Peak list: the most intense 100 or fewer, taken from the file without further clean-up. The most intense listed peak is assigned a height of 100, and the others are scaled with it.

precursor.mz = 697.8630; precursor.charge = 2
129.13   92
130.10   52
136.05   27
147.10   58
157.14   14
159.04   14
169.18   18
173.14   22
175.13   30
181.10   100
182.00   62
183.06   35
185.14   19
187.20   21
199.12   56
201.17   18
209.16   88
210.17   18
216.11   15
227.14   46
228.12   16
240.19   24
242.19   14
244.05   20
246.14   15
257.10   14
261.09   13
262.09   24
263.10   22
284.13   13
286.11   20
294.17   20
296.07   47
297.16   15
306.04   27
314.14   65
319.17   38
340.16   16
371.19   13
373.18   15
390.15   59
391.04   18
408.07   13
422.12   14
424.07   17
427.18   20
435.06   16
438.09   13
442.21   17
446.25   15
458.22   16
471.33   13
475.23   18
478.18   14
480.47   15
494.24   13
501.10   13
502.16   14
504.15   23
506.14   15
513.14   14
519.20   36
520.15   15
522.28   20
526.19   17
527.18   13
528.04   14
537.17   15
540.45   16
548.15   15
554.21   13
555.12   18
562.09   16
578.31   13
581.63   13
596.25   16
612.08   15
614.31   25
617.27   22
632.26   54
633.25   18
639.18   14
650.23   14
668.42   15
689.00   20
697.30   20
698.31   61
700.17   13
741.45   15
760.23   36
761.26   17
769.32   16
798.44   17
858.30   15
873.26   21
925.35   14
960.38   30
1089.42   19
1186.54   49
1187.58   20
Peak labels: 147.10 -> y1 | 262.09 -> y2 | 319.17 -> y3 | 390.15 -> y4 | 519.20 -> y5 | 632.26 -> y6 | 760.23 -> y7 | 960.38 -> y9 | 1089.42 -> y10 | 1186.54 -> y11 | 209.16 -> b2 | 306.04 -> b3 | 435.06 -> b4 | 522.28 -> b5 | 129.13 -> y1-H2O | 244.05 -> y2-H2O | 502.16 -> y5-NH3 | 614.31 -> y6-H2O | 504.15 -> b5-H2O | 617.27 -> b6-H2O | 181.10 -> a2 | 689.00 -> p-H2O^2 | 391.04 -> y4 M+1 | 520.15 -> y5 M+1 | 633.25 -> y6 M+1 | 761.26 -> y7 M+1 | 1187.58 -> y11 M+1
Candidate: (-nh3)-QPPESLKLEAGDK [secure]
Mods: ammonia loss on the N-terminus; Molecular formula: C61H99N15O22; Explained intensity: 39%; Organism: Mus musculus; Residues the ladder does not order: Q1-P2

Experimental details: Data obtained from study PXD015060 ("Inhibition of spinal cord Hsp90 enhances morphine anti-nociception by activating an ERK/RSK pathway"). This sample is of Mus musculus origin. Sample details: material: spinal cord lysate; extract: SDS-PAGE gel slice, in-gel trypsin digest. Spectra were acquired on Orbitrap Fusion Lumos. Low-resolution MS/MS; allow 0.5 m/z on fragment masses.